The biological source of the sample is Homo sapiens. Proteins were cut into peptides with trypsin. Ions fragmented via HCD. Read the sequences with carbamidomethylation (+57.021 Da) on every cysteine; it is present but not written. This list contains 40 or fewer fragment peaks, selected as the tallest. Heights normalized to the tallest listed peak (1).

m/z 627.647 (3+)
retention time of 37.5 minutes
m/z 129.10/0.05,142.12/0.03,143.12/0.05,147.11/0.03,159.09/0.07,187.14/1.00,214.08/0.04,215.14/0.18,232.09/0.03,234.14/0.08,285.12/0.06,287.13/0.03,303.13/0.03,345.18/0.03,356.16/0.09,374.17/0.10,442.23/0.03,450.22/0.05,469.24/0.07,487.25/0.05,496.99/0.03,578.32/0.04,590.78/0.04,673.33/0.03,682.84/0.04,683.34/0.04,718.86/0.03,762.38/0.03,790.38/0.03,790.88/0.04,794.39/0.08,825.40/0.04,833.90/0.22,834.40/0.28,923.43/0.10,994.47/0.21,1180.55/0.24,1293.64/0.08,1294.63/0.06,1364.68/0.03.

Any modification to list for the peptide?
No, there is none to report.

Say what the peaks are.
147.11,y1
234.14,y2
450.22,y4
578.32,y5
794.39,y7
923.43,y8
994.47,y9
1180.55,y10
590.78,y10++
1293.64,y11
1364.68,y12
682.84,y12++
790.38,y15++
833.90,y16++
215.14,b2
129.10,y1-H2O
345.18,y3-H2O
187.14,a2
214.08,int. SGS-H2O
232.09,int. SGS
287.13,int. GSAA
303.13,int. SGSA
159.09,W immonium
683.34,y12++ M+1
790.88,y15++ M+1
834.40,y16++ M+1

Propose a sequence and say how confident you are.
1. TLSGSAALWAESEKSESK	99%

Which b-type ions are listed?
b2.

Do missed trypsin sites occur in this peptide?
Missed sites: 1, after K14.

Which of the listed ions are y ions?
y1, y2, y4, y5, y7, y8, y9, y10, y11, y12, y15 and y16.